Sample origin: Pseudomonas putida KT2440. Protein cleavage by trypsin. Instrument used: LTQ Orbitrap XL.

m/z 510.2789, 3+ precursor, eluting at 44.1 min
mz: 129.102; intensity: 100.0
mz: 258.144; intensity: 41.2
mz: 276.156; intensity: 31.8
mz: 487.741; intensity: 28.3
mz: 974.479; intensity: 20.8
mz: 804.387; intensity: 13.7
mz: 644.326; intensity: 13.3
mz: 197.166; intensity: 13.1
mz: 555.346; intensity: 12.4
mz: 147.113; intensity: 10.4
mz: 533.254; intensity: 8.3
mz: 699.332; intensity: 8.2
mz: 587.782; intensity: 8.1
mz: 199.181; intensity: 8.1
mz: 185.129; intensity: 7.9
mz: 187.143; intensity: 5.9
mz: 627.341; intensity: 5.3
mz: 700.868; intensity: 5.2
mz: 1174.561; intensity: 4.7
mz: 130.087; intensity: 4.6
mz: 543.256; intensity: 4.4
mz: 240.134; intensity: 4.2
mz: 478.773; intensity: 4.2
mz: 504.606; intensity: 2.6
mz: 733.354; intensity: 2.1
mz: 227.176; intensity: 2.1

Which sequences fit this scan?
KLIAEPTDKAADEK
Confidence in the match: confident, 99%
Competing matches: none in contention

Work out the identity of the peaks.
y1-H2O at 129.102 | y1-NH3 at 130.087 | y1 at 147.113 | IA internal at 185.129 | LI-CO internal at 199.181 | LI internal at 227.176 | y2-H2O at 258.144 | y2 at 276.156 | y9^2 at 487.741 | p-NH3^3 at 504.606 | y5 at 533.254 | y10-H2O^2 at 543.256 | b5 at 555.346 | y11^2 at 587.782 | b12^2 at 627.341 | y12^2 at 644.326 | y13^2 at 700.868 | y9 at 974.479 | y11 at 1174.561

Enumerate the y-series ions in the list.
y1, y2, y5, y9, y11, y12 and y13.

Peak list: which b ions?
b5 and b12.